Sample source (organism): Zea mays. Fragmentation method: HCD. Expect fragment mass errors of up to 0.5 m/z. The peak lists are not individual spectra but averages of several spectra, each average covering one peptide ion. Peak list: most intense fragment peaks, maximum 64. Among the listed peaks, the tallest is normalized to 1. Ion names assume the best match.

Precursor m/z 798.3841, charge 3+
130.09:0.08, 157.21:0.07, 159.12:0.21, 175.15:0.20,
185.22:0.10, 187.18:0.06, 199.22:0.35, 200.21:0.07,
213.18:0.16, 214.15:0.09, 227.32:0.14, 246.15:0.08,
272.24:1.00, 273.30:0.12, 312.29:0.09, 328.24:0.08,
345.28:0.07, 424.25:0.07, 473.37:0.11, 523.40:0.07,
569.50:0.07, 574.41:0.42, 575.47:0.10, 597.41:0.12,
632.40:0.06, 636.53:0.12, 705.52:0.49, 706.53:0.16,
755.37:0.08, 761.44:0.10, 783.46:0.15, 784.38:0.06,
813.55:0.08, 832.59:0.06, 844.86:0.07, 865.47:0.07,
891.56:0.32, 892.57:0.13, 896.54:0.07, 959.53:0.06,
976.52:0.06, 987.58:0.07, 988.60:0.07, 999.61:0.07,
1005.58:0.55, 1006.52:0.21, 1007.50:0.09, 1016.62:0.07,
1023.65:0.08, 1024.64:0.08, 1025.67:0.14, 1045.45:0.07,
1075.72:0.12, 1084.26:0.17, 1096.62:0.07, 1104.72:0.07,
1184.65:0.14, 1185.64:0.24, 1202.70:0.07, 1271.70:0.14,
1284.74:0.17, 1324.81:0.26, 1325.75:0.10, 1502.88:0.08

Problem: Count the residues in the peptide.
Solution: Residue count: 20.

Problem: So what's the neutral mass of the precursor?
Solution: (m/z − 1.00728) × 3 = 2392.130 Da.

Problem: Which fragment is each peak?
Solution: y1-H2O = 157.21, imm W = 159.12, y1 = 175.15, a2 = 199.22, b2 = 227.32, y2 = 246.15, b3 or y3-NH3 = 328.24, y3 = 345.28, y4 = 473.37, y5 = 574.41, y5 13C = 575.47, b11-H2O 2+ = 636.53, y6 = 705.52, y6 13C = 706.53, b14 2+ = 844.86, y7 = 891.56, y7 13C = 892.57, y8 = 1005.58, y8 13C = 1006.52, y18 2+ = 1084.26, y9 = 1104.72, b10-H2O = 1184.65, b10-NH3 = 1185.64, b10 = 1202.70, b11-H2O = 1271.70, b13 = 1502.88

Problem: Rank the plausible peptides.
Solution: LLTMFDHESQSVNWMTQVAR - 0.99

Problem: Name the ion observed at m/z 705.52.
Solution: The ion at m/z 705.52 is y6, corresponding to the last 6 residues (MTQVAR), charge 1+.